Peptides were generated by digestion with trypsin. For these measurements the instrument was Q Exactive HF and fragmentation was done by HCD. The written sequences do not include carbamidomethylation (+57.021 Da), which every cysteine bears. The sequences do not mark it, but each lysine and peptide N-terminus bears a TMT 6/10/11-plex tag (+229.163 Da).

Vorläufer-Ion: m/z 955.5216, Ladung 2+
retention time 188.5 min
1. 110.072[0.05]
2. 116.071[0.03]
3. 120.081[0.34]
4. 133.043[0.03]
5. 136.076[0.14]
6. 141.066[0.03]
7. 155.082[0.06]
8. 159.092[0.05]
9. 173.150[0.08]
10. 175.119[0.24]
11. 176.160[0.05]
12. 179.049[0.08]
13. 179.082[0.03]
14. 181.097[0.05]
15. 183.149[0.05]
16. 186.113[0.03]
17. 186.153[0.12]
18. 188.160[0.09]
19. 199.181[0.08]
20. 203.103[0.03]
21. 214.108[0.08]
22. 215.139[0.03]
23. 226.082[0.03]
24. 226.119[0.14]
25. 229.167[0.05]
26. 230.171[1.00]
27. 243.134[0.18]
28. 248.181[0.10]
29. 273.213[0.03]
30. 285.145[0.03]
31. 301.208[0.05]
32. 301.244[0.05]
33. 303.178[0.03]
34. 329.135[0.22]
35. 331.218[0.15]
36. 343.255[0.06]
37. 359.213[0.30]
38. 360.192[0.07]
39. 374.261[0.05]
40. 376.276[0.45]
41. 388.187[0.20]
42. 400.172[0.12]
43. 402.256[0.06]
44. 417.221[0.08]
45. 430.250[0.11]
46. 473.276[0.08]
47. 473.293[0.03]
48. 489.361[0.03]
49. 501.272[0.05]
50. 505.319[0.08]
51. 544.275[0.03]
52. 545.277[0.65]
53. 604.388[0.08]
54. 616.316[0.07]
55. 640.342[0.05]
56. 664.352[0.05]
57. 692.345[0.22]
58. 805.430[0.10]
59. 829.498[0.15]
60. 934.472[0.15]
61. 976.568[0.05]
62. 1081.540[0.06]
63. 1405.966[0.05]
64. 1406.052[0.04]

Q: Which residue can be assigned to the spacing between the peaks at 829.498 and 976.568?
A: Gap of 147.070 observed, consistent with residue mass 147.068 for phenylalanine (F).

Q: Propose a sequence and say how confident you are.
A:
#1 EADFIEFPQVEK: 99%

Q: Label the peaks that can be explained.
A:
376.276: y1 +K
505.319: y2 +E
604.388: y3 +V
829.498: y5 +PQ
976.568: y6 +F
359.213: b1 +E
430.250: b2 +A
545.277: b3 +D
692.345: b4 +F
805.430: b5 +I
934.472: b6 +E
1081.540: b7 +F
331.218: a1
402.256: a2
664.352: a4
215.139: internal-IE-CO
226.119: internal-PQ
243.134: internal-IE
120.081: immonium F
230.171: whole tag

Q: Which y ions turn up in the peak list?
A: y1, y2, y3, y5 and y6.

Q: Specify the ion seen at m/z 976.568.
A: m/z 976.568 is identified as y6, representing the last 6 residues (FPQVEK), charge 1+.